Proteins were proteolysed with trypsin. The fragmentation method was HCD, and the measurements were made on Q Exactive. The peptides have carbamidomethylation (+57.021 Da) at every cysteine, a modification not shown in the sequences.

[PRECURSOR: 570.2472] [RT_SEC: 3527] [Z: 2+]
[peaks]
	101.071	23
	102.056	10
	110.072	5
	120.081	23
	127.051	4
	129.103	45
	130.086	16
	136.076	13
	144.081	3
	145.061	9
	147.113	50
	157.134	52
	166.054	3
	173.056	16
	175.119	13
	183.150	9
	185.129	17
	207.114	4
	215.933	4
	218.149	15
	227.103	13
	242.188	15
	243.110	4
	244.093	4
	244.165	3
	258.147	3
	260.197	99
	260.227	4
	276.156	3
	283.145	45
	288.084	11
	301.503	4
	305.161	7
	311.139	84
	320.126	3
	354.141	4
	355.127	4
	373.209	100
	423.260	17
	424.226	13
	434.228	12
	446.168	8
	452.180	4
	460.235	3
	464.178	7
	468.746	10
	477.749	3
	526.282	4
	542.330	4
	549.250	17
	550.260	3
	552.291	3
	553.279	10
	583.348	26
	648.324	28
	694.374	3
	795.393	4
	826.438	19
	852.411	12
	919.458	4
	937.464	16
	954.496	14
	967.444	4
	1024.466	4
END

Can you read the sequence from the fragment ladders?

The precursor m/z of 570.2472 at charge 2+ translates to a neutral mass of 1138.480 Da.

y series | from C-terminus | start H2O + H+ (19.018):
y1 147.113: +128.095 = K
y2 218.149: +71.036 = A
y4 434.228: +216.079 = a gap, perhaps D + T, or E + S
y5 549.250: +115.022 = D
y6 648.324: +99.074 = V
y7 795.393: +147.069 = F
y8 852.411: +57.018 = G
y9 967.444: +115.033 = D
y10 1024.466: +57.022 = G
Subtract the last y ion from the whole peptide (MH+): 115.02 = a gap consistent with D

b ladder from the N-terminus, baseline proton = 1.007:
b2 173.056: +172.049 = a gap, perhaps D + G
b3 288.084: +115.028 = D

That gives [gap 115.02]GDGFVD[gap 216.079]AK; these steps do not settle the rest.

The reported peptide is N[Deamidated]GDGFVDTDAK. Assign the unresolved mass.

The gap of 115.02 is N[Deamidated], calculated 115.027.
The gap of 216.079 is TD, calculated 216.075.
Peptide mass: 1138.478 Da (calculated).

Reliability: very strong
Ions assigned: {"147.11": "y1", "129.10": "y1-H2O", "648.32": "y6", "120.08": "immonium F", "549.25": "y5", "130.09": "y1-NH3", "173.06": "b2", "218.15": "y2", "852.41": "y8", "434.23": "y4", "288.08": "b3", "145.06": "a2", "795.39": "y7", "967.44": "y9", "1024.47": "y10", "320.13": "int DGF"}